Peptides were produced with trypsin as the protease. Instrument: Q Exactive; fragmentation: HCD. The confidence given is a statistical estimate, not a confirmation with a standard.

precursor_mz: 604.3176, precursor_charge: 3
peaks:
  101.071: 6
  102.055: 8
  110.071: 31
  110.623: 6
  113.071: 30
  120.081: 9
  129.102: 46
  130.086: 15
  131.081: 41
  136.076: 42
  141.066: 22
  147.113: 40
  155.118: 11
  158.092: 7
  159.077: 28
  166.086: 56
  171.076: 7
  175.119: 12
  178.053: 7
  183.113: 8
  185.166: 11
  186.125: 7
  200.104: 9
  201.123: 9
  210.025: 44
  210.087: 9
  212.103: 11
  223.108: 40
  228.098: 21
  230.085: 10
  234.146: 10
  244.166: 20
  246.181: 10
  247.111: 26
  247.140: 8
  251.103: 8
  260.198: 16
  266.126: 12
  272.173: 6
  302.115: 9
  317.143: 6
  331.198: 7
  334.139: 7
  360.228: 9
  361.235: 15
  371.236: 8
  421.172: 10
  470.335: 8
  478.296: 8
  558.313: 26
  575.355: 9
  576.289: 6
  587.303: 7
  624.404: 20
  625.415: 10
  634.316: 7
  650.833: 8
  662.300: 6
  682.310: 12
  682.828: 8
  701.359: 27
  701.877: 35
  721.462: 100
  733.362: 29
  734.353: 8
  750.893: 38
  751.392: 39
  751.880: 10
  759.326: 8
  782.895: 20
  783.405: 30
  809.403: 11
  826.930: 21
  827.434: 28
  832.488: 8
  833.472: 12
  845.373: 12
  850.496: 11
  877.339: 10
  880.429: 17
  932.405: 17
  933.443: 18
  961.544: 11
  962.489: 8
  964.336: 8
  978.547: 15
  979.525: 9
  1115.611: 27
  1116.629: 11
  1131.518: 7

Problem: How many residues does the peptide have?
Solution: Its length is 17 residues.

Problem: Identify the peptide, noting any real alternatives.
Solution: GTSYSTVHQEPPGPLIK (0.99)

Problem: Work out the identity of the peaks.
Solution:
- y7, 721.462
- y1-H2O, 129.102
- imm(Y), 136.076
- a2, 131.081
- y1, 147.113
- y13(2+), 701.877
- imm(H), 110.071
- y14(2+), 783.405
- y15(2+)+i, 827.434
- b2, 159.077
- y10, 1115.611
- y10(2+), 558.313
- b2-H2O, 141.066
- b3-H2O, 228.098
- y15(2+), 826.930
- y6, 624.404
- y2, 260.198
- y7(2+), 361.235
- y1-NH3, 130.086
- y9, 978.547
- y8-NH3, 833.472
- y8, 850.496
- y9-NH3, 961.544
- int. PPGPLI, 575.355
- y8-H2O, 832.488
- y4, 470.335
- imm(E), 102.055
- b13-H2O(2+), 662.300
- imm(Q), 101.071

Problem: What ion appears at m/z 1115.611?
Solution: Peak at m/z 1115.611, assigned y10: the last 10 residues (HQEPPGPLIK), charge 1+.

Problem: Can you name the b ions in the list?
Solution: b2.

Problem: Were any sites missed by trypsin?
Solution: No site was missed.